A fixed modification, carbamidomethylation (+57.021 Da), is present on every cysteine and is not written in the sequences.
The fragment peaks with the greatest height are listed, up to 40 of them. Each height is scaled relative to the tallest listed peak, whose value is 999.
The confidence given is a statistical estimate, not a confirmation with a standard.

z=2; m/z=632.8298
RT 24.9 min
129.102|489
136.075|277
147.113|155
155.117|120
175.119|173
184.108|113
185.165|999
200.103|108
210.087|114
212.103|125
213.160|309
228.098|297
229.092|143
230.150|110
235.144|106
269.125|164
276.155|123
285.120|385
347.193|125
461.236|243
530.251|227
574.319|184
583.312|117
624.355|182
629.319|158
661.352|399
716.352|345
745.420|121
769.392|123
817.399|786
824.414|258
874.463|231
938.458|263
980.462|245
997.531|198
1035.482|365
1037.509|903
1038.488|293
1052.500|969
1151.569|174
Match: IVNNYSLNAEK, probability 99%
Elemental formula: C55H89N15O19 | Theoretical neutral mass: 1263.6459 Da | Precursor mass error: -0.7 ppm | Cleavages seen: 10 of 10 | From protein: Ankyrin (Fjoh_0897, A5FLI9) | Taxon: Flavobacterium johnsoniae | Order taken from the database: none
Fragment annotation: 129.102 [y1-18]; 136.075 [Y immonium]; 147.113 [y1]; 185.165 [a2]; 213.160 [b2]; 229.092 [NN internal]; 276.155 [y2]; 347.193 [y3]; 461.236 [y4]; 574.319 [y5]; 661.352 [y6]; 824.414 [y7]; 938.458 [y8]; 1035.482 [y9-17]; 1052.500 [y9]; 1151.569 [y10]

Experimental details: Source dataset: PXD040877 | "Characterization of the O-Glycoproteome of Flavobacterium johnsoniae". Organism: Flavobacterium johnsoniae UW101. The sample: strain: UW101; extract: SDS-PAGE gel bands, trypsin digest. Proteins were digested with trypsin. The instrument was Orbitrap Fusion Lumos.